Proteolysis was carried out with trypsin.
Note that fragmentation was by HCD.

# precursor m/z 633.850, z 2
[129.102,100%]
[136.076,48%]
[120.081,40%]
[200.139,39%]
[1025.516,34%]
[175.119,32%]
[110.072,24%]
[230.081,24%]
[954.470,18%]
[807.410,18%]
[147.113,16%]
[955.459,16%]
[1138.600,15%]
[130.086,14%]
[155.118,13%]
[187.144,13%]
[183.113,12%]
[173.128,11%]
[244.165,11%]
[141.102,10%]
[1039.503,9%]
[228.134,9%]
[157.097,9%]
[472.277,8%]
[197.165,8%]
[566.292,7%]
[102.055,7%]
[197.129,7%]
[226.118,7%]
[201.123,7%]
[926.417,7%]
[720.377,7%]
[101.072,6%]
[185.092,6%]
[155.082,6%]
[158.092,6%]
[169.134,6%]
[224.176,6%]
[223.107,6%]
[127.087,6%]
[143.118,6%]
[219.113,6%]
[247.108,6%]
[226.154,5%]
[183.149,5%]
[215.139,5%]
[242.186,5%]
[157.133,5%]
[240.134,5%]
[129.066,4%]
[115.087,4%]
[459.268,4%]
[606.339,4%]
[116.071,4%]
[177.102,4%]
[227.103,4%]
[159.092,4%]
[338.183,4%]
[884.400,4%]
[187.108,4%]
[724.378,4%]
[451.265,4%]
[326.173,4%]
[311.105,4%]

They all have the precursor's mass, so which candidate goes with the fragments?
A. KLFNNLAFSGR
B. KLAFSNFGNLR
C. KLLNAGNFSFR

It is B, KLAFSNFGNLR.

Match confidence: 99%
Fragment assignments: imm. F 120.081, y1-NH3 158.092, y1 175.119, b2-H2O 224.176, b2 242.186, y4 459.268, y5 606.339, y6 720.377, y7 807.410, y8 954.470, y9 1025.516, y10 1138.600